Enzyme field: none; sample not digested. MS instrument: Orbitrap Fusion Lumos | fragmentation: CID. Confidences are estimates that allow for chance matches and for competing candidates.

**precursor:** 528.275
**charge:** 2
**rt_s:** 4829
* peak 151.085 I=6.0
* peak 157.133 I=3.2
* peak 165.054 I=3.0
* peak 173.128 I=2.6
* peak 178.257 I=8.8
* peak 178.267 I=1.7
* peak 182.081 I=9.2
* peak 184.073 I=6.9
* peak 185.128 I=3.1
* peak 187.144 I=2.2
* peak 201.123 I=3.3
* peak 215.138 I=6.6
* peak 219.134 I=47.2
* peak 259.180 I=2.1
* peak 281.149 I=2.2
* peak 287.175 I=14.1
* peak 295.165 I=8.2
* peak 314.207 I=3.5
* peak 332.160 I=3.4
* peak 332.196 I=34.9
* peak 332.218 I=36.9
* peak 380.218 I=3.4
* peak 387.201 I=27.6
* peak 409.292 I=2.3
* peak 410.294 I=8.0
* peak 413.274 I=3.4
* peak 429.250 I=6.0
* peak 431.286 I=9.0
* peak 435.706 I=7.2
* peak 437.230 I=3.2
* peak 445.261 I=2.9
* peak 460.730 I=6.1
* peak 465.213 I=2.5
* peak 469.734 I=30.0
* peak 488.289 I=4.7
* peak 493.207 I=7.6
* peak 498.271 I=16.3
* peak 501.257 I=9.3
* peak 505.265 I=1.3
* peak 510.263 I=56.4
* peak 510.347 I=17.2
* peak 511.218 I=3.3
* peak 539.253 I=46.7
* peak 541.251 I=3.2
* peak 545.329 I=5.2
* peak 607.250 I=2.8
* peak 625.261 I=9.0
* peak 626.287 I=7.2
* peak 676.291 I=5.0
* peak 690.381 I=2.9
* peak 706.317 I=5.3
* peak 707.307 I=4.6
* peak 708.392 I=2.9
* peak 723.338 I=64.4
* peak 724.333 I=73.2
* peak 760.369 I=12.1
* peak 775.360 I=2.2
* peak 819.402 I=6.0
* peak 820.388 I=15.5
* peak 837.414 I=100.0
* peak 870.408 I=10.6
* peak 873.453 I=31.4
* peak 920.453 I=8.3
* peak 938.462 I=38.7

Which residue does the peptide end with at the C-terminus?
Valine, written V.

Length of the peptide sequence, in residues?
The peptide is 9 residues long.

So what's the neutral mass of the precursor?
In daltons, 1054.535, from (m/z − 1.00728) × 2.

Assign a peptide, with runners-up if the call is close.
EAFYNVITV (0.99)

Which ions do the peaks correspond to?
837.414 = b7 | 724.333 = b6 | 219.134 = y2 | 938.462 = b8 | 332.218 = y3 | 820.388 = b7-NH3 | 431.286 = y4 | 625.261 = b5 | 920.453 = b8-H2O | 493.207 = b4-H2O | 215.138 = internal IT | 819.402 = b7-H2O | 706.317 = b6-H2O | 545.329 = y5 | 707.307 = b6-NH3 | 314.207 = y3-H2O | 413.274 = y4-H2O | 201.123 = y2-H2O | 511.218 = b4 | 708.392 = y6 | 690.381 = y6-H2O | 607.250 = b5-H2O | 187.144 = internal IT-CO
Probable second peptide in the scan: AIFPSPM(ox)LY, 2+, precursor 527.77. Ions: 182.081 = y1 | 185.128 = b2 | 295.165 = y2 | 332.196 = b3 | 429.250 = b4 | 539.253 = y4 | 626.287 = y5 | 723.338 = y6 | 760.369 = b7 | 870.408 = y7 | 873.453 = b8